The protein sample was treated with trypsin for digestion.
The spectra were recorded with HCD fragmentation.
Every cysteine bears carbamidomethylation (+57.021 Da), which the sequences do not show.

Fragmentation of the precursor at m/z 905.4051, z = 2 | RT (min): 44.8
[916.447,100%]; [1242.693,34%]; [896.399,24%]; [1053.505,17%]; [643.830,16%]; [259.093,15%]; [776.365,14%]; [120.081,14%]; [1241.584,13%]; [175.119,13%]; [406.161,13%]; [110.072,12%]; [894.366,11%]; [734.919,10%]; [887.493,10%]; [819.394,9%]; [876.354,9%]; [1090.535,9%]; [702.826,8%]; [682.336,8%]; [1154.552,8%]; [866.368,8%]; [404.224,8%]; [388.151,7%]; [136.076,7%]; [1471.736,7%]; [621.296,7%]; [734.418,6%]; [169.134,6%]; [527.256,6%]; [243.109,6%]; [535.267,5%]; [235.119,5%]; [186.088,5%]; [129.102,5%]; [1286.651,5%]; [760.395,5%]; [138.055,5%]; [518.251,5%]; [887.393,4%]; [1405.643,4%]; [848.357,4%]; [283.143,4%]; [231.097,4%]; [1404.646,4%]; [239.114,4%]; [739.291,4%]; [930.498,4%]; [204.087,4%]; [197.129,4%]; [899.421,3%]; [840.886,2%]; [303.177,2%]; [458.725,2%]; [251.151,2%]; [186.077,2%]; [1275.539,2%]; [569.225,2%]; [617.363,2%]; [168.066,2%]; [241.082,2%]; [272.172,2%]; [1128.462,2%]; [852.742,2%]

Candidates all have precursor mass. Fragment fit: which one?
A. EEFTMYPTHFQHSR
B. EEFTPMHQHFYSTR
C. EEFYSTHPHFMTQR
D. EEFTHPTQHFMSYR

The answer is C. Compare the matched b and y ions: 7 for A, 7 for B, 23 for C and 7 for D.

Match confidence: 0.99
Fragment matches: 110.072 is immonium H | 120.081 is immonium F | 136.076 is immonium Y | 175.119 is y1+ | 231.097 is a2+ | 235.119 is internal HP | 239.114 is internal TH | 241.082 is b2-H2O+ | 259.093 is b2+ | 303.177 is y2+ | 388.151 is b3-H2O+ | 404.224 is y3+ | 406.161 is b3+ | 458.725 is y7++ | 518.251 is y8-H2O++ | 527.256 is y8++ | 535.267 is y4+ | 569.225 is b4+ | 621.296 is y10++ | 682.336 is y5+ | 702.826 is y11++ | 739.291 is b6-H2O+ | 776.365 is y12++ | 819.394 is y6+ | 840.886 is y13++ | 866.368 is a7+ | 876.354 is b7-H2O+ | 894.366 is b7+ | 896.399 is prec-H2O++ | 899.421 is y7-NH3+ | 916.447 is y7+ | 1053.505 is y8+ | 1128.462 is b9+ | 1154.552 is y9+ | 1241.584 is y10+ | 1275.539 is b10+ | 1404.646 is y11+ | 1405.643 is y11+ iso1